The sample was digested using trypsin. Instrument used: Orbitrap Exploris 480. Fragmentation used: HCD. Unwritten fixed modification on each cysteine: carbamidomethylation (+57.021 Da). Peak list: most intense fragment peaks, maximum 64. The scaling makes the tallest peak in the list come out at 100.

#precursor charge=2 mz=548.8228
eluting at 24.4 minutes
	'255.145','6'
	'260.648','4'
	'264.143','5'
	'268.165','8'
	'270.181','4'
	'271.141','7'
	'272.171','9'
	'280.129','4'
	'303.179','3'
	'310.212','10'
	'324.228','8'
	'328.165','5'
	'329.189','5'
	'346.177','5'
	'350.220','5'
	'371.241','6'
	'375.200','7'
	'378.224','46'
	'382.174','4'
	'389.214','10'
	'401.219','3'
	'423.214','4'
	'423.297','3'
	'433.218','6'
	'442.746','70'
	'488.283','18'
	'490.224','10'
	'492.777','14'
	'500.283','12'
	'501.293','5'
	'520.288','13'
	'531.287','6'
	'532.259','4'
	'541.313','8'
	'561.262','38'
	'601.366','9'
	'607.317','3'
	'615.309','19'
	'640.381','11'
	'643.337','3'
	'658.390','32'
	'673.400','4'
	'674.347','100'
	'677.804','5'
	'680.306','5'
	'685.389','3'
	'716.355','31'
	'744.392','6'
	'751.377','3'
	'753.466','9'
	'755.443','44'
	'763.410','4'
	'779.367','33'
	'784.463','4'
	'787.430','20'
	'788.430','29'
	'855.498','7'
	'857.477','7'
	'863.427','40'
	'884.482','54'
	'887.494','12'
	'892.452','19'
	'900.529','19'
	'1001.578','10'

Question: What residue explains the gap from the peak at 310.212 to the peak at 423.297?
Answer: The step is 113.085; leucine or isoleucine (L/I) has residue mass 113.084 and matches it.

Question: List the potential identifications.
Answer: IVPIIADEAR
Probability: 99%
Runners-up: n/a

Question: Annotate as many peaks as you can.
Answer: y3+ = 375.200, y4+ = 490.224, y5+ = 561.262, y6+ = 674.347, y7+ = 787.430, y8+ = 884.482, y8++ = 442.746, b3+ = 310.212, b4+ = 423.297, internal PII = 324.228
Further peaks fit a co-eluting peptide: LVHGEADGLPGLVVDR (3+), giving b3+ = 350.220, y3+ = 389.214, y4+ = 488.283, y5+ = 601.366, b6+ = 607.317, y6+ = 658.390, y7+ = 755.443, b8+ = 779.367, b9+ = 892.452